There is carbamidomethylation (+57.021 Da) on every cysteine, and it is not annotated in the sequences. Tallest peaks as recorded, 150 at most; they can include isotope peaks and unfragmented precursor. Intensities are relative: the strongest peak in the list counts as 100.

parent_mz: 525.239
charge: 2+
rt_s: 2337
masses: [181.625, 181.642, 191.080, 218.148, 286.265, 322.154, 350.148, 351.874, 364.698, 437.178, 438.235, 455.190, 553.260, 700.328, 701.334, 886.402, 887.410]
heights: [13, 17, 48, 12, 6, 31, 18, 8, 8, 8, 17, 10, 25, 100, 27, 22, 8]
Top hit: YWFN(+0.98)GYAK (prob. 0.99)
Chemical formula: C53H64N10O13 | Calculated monoisotopic mass: 1048.4654 Da | Explained intensity: 69% | Cleavages seen: 5 of 7 | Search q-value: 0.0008 | Taxon: Saccharomyces cerevisiae | Residues the ladder does not order: G5-Y6, A7-K8
Peak labels: 218.148 -> y2, 322.154 -> a2, 350.148 -> b2, 438.235 -> y4, 553.260 -> y5, 700.328 -> y6, 701.334 -> y6 M+1, 886.402 -> y7, 887.410 -> y7 M+1

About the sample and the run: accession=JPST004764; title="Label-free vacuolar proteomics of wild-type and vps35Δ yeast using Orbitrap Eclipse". The analysed material came from Saccharomyces cerevisiae. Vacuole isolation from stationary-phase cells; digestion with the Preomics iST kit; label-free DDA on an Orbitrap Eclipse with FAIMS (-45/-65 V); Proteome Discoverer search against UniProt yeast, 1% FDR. The sample was digested using trypsin. The mass spectrometer used was Orbitrap Eclipse, with HCD as the fragmentation method.